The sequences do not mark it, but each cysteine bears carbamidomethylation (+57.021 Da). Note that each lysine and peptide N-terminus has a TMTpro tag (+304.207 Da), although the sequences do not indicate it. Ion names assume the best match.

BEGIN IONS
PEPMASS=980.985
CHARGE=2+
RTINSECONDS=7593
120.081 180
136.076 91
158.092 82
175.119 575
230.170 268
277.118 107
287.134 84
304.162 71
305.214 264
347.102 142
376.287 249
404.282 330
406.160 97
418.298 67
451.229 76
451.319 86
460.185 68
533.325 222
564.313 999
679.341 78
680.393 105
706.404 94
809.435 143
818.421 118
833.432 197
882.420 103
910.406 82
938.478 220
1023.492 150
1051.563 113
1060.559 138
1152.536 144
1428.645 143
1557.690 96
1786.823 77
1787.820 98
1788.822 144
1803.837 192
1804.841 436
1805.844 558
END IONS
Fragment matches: y1 +R 175.119, y2 +E 304.162, y3 +F 451.229, y4 +L 564.313, y5 +D 679.341, y7 +CA 910.406, y8 +L 1023.492, y9 +E 1152.536, y11 +FE 1428.645, y12 +E 1557.690, b1 +V 404.282, b2 +E 533.325, b3 +F 680.393, b4 +E 809.435, b5 +E 938.478, b6 +L 1051.563, y1-NH3 158.092, y2-NH3 287.134, a1 376.287, internal EF 277.118, internal CAD 347.102, internal EFE 406.160, internal LCAD 460.185, F immonium 120.081, cleaved tag 305.214
Interpretation: VEFEELCADLFER, probability 0.99
PTMs: only the fixed ones | Theoretical neutral mass: 1959.9573 Da | Share of listed intensity explained: 64% | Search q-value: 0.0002 | Protein's organism: Homo sapiens | Observed mass: 1959.955 Da | Order taken from the database: C7-A8

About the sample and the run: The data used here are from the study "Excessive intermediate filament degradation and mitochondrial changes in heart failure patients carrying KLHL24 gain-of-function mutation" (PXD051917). Species of origin: Homo sapiens. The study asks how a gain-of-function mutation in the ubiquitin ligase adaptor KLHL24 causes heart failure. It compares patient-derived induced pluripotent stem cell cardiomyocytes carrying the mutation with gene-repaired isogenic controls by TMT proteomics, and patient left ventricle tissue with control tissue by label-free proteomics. The proteins underwent trypsin digestion. MS/MS on Orbitrap Exploris 480, fragmentation by HCD.